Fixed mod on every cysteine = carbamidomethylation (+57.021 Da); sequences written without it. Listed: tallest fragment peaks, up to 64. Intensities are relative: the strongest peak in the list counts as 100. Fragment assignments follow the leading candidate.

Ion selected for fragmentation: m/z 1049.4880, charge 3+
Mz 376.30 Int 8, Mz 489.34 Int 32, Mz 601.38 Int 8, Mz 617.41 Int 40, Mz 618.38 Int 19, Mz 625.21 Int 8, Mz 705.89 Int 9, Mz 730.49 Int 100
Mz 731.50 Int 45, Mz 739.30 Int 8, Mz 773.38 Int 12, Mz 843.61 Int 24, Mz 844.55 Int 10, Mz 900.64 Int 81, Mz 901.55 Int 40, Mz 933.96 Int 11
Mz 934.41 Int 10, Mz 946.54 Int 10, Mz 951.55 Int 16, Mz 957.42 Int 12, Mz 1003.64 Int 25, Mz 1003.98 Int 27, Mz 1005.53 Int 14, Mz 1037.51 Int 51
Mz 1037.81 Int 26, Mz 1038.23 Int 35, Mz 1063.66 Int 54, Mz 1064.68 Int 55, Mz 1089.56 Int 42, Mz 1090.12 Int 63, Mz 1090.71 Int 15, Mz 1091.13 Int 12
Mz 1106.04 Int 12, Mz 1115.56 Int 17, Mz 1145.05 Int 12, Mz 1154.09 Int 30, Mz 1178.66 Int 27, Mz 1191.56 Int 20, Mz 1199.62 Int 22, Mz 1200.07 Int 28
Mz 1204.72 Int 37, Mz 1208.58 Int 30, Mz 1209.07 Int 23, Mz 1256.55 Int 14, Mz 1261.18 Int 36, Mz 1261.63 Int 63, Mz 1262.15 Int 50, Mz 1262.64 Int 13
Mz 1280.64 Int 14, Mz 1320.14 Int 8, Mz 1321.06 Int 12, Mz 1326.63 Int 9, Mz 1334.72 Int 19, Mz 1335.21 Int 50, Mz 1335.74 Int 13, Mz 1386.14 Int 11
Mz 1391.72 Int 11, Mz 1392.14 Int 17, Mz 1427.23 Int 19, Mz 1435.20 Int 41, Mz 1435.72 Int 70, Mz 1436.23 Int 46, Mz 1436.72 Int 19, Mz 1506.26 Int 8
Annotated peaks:
ion	m/z
y6+	730.49
y8+	900.64
y26++	1435.72
y20++	1090.12
y23++	1261.63
y9+	1063.66
y24++	1335.21
y6+ iso1	731.50
y5+	617.41
y8+ iso1	901.55
y22++	1204.72
y4+	489.34
y21++	1154.09
b22-H2O++	1200.07
y18++	1003.98
y10+	1178.66
y7+	843.61
b22++	1209.07
y5+ iso1	618.38
y25++	1392.14
b25++	1386.14
b17++	934.41
y7+ iso1	844.55
b12++	705.89
y3+	376.30
b6+	739.30
b5+	625.21
Proposed peptides:
  FESNFNTQATNRN[-17.0265]TDGSTDYGILQINSR, weak
  FESNFNTQATN[-17.0265]RNTDGSTDYGILQINSR, very weak
Localization is not certain.
Precursor neutral mass: 3145.442 Da

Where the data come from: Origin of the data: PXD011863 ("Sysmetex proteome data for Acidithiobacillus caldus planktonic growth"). The analysed material came from Acidithiobacillus caldus. Part of a biomining project studying planktonic and mineral-attached (biofilm) cells of acidophilic bacteria during chalcopyrite bioleaching, alone or in combinations and inoculation orders. This dataset holds proteomes of planktonic Acidithiobacillus caldus cells. Conditions of this sample: material: planktonic cells. Protease for the digest: trypsin. The peptides were measured on LTQ Orbitrap Elite. The fragment scans are low resolution (about ±0.5 m/z).